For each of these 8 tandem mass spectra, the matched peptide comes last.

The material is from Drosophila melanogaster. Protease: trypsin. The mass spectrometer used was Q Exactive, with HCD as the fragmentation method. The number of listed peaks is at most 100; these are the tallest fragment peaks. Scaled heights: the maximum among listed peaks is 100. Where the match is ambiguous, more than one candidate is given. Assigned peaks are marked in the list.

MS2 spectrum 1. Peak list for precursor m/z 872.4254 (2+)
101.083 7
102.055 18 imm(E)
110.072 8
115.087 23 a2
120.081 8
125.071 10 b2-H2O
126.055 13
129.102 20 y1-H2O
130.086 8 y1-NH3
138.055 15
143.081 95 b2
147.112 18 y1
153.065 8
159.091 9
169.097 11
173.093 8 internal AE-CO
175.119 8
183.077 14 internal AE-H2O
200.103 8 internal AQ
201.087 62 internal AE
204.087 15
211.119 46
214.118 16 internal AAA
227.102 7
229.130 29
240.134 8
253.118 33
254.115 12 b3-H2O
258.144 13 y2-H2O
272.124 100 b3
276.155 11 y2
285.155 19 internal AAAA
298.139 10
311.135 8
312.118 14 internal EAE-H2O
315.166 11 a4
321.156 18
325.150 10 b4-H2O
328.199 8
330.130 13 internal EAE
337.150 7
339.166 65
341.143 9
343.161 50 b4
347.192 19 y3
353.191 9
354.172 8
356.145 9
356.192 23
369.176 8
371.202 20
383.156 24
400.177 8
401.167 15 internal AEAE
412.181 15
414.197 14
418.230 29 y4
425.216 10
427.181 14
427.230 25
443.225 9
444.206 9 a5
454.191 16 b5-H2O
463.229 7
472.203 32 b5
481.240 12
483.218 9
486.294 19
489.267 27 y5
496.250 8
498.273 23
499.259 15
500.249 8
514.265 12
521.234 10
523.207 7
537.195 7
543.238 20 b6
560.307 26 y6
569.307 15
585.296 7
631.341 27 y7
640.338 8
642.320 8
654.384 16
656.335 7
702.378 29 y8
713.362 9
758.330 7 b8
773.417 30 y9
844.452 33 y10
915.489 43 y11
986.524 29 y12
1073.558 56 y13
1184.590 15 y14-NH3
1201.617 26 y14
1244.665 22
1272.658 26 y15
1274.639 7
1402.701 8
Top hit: AAEAEAQSAAAAAAAAAAEK
Conf.: high
PTMs: none
Chemical formula: C71H118N22O29
Explained intensity: 57%

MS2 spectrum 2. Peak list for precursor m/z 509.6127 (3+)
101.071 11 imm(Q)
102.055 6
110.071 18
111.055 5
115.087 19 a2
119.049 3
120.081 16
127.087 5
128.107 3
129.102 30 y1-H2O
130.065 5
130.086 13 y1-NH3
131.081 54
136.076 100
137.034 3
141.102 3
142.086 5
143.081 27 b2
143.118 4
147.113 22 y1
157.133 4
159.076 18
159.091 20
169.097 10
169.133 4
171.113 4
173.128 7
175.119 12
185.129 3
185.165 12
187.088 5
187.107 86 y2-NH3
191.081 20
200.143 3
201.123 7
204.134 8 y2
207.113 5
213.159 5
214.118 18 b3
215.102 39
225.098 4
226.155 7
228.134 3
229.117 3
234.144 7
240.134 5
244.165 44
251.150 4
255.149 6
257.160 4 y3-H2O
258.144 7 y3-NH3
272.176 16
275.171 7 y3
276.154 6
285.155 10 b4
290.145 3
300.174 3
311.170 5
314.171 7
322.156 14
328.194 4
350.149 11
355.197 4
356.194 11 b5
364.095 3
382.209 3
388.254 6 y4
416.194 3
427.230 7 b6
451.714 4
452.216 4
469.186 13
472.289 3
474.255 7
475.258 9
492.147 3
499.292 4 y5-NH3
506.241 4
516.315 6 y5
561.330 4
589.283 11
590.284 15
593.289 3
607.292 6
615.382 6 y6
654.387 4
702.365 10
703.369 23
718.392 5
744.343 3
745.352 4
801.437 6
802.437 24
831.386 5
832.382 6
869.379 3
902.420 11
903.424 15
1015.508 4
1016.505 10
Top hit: AAAAAAAATNQVQLAGK
Conf.: high
PTMs: none
Chemical formula: C64H111N21O22
Explained intensity: 28%

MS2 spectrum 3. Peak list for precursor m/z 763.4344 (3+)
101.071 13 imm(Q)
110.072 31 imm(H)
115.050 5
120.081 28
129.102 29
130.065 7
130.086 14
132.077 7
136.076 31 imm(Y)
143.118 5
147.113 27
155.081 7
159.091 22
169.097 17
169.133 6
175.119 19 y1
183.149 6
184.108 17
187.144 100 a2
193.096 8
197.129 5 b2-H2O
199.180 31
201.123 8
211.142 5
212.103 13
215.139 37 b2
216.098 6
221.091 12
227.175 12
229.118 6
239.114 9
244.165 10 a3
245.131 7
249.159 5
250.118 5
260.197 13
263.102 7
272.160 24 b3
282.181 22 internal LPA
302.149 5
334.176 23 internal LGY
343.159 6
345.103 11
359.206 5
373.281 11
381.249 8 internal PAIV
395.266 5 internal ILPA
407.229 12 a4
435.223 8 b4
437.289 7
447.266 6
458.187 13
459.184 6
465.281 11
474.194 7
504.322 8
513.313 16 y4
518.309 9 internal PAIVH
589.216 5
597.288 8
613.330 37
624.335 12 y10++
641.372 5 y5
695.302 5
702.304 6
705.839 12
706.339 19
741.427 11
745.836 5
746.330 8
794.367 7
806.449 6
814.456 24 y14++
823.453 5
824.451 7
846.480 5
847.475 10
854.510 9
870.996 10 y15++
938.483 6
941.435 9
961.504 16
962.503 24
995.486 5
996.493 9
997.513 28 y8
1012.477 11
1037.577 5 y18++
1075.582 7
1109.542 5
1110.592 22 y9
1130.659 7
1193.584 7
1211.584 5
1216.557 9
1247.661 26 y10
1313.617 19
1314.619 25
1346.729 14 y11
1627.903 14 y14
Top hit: TLGYILPAIVHINNQQPLQR
Conf.: high
PTMs: none
Chemical formula: C104H170N30O28
Explained intensity: 41%

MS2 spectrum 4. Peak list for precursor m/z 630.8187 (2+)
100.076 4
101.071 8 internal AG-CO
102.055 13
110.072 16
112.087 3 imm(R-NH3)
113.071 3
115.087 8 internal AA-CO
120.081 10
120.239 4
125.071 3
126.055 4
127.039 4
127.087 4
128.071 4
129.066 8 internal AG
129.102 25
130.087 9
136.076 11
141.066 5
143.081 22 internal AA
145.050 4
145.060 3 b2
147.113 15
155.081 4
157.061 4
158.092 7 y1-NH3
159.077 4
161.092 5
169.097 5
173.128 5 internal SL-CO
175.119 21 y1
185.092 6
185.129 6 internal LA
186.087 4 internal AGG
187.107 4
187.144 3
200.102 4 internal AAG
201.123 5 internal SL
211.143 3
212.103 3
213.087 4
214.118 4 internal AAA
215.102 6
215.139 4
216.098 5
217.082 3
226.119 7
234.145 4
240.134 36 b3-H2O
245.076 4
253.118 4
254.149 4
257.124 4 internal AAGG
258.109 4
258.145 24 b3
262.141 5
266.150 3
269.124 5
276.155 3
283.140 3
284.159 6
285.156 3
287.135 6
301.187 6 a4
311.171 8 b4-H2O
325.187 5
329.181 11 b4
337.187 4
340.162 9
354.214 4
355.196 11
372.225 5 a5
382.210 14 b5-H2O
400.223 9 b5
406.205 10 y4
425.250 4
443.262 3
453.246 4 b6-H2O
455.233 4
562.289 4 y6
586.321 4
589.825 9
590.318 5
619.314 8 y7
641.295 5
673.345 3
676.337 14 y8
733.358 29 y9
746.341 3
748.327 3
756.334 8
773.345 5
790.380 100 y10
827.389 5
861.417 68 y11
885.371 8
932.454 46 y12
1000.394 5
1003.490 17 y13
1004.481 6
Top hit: GSLAAAGGGGGVGSSR
Conf.: high
PTMs: none
Chemical formula: C49H85N19O20
Explained intensity: 58%

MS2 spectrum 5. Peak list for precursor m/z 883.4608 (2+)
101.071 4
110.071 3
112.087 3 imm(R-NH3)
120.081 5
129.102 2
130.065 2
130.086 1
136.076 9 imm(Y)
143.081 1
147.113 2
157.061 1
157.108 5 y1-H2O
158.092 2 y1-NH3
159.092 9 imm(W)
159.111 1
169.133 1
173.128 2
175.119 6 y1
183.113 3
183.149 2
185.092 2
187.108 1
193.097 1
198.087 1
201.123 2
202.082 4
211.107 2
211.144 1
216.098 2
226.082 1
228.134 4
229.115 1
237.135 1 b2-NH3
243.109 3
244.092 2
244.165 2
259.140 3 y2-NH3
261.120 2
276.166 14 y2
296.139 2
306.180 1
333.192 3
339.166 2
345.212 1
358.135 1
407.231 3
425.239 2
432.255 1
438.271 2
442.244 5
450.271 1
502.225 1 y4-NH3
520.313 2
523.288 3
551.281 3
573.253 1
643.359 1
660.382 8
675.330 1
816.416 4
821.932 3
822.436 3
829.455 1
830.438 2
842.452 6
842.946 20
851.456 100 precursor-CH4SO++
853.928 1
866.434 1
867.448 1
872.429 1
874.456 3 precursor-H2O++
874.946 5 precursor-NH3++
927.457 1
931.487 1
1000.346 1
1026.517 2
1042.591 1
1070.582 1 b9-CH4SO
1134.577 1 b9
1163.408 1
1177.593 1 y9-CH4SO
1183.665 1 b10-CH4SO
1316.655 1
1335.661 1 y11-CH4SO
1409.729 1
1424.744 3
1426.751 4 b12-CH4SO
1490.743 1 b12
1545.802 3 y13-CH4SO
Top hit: RPLSAYM[+15.9949]LWLNETR
Conf.: fairly high
PTMs: oxidation on M7
Chemical formula: C79H124N22O22S
Explained intensity: 52%

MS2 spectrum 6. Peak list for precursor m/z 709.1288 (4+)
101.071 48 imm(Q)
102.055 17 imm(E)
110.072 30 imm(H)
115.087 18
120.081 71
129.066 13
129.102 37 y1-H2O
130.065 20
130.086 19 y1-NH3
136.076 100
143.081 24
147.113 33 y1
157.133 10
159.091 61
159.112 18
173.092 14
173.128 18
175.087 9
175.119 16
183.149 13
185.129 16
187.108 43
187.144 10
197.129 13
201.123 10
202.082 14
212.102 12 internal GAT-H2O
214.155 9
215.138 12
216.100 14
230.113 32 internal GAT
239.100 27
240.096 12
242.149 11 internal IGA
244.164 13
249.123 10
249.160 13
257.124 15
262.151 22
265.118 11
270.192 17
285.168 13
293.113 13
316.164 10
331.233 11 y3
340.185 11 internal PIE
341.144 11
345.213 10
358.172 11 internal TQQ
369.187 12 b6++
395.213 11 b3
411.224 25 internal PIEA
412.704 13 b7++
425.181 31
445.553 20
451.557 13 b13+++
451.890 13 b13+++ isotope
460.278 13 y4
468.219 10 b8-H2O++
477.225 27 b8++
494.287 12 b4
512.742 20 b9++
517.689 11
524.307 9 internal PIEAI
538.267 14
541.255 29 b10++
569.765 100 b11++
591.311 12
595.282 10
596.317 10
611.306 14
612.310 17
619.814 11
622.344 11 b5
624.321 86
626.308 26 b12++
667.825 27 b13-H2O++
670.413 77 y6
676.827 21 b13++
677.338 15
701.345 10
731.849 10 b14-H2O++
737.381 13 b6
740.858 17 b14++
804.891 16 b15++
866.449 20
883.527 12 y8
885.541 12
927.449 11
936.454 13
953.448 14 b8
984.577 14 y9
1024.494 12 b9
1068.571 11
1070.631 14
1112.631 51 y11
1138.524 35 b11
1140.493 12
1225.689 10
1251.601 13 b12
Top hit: RTHVQDSEAGGITQQIGATNVPIEAIK
Conf.: high
PTMs: none
Chemical formula: C120H201N37O42
Explained intensity: 46%

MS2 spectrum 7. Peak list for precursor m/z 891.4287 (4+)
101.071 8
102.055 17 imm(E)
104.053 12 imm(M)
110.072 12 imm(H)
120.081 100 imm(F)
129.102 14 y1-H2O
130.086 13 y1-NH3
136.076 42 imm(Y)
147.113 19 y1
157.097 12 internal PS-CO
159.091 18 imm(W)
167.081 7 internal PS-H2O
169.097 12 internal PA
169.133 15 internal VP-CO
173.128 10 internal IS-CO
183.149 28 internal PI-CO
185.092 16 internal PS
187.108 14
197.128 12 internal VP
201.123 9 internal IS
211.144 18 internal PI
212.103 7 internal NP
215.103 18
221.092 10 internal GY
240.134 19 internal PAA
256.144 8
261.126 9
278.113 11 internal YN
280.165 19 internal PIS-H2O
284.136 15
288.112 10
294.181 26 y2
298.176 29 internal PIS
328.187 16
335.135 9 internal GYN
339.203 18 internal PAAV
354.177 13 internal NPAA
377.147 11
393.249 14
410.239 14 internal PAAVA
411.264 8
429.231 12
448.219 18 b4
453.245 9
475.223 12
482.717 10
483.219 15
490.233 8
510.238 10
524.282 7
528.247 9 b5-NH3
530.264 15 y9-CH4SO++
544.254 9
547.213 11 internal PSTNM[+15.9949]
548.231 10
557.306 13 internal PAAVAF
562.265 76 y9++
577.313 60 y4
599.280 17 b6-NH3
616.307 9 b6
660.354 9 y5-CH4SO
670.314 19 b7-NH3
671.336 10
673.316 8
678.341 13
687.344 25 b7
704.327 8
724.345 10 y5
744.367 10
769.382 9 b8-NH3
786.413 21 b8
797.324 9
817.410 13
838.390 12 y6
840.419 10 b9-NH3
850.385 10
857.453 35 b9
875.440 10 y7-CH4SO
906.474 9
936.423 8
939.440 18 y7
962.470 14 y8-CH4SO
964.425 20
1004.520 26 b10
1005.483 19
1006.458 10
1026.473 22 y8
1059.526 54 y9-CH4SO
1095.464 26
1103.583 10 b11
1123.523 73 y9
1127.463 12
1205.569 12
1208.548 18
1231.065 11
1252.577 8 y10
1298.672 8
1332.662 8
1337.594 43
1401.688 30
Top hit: IGYNPAAVAFVPISGWHGDNMLEPSTNM[+15.9949]PWFK
Conf.: high
PTMs: oxidation on M28
Chemical formula: C165H236N40O45S2
Explained intensity: 68%

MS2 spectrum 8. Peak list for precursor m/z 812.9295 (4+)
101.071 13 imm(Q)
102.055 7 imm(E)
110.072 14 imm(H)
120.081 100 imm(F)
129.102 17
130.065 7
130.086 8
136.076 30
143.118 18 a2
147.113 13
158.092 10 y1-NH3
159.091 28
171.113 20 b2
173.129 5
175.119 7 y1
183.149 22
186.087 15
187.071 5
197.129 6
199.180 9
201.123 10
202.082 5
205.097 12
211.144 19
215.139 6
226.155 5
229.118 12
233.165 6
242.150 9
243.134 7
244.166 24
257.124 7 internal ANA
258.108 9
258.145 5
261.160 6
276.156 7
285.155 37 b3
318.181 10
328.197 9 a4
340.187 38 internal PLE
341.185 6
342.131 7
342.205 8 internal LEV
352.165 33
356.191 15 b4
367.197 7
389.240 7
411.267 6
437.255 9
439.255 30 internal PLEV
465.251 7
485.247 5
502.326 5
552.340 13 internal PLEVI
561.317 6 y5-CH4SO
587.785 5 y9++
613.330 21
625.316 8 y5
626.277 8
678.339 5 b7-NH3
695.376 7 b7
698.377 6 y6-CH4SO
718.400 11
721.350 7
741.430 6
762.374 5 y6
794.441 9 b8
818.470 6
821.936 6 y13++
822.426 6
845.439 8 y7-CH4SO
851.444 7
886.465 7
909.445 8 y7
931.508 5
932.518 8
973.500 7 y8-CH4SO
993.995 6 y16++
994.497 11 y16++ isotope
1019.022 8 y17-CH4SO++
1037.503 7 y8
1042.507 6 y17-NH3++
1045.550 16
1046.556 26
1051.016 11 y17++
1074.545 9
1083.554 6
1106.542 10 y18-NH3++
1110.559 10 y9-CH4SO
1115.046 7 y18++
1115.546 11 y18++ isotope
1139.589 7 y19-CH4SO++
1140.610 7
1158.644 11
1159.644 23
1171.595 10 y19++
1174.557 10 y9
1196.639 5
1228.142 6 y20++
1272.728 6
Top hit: VANAPLEVIIQNSEQLELLHQFHGM[+15.9949]VFR
Conf.: high
PTMs: oxidation on M25
Chemical formula: C146H230N40O42S
Explained intensity: 47%